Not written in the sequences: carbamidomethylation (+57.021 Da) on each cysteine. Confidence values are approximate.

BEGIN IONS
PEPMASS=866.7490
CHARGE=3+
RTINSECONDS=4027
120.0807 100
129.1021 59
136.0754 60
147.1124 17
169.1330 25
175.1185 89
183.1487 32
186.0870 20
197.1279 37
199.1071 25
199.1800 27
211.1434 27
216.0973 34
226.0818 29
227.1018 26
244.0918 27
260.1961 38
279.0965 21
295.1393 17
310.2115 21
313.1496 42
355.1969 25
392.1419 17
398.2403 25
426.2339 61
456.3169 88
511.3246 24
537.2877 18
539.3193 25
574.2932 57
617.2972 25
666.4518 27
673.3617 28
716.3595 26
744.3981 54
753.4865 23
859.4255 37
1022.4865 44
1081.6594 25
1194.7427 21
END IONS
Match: ENFEDLPEKFDVIYDAVGQVDR - highly likely
Elemental formula: C116H172N28O40
Theoretical neutral mass: 2597.2286 Da
Share of listed intensity explained: 44%
Backbone bonds with an ion: 7 of 21
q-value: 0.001
Neutral mass: 2597.225 Da
Order not shown by the fragments: E1-N2, F3-I13, G18-D21
Annotated peaks: 120.0807 [imm F], 136.0754 [imm Y], 175.1185 [y1], 216.0973 [a2], 226.0818 [b2-H2O], 244.0918 [b2], 355.1969 [internal PEK], 392.1419 [internal FED], 574.2932 [y5], 673.3617 [y6], 716.3595 [internal PEKFDV], 744.3981 [y7], 859.4255 [y8], 1022.4865 [y9]
Probably mixed in: LPTNILSQISPLPVLK, charge 2, m/z 867.03; its peaks: 147.1124 [y1], 211.1434 [b2], 260.1961 [y2], 426.2339 [b4], 456.3169 [y4], 539.3193 [b5], 666.4518 [y6], 753.4865 [y7], 1081.6594 [y10], 1194.7427 [y11]

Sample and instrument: The protein sample was treated with trypsin for digestion. Peptide fragmentation: HCD.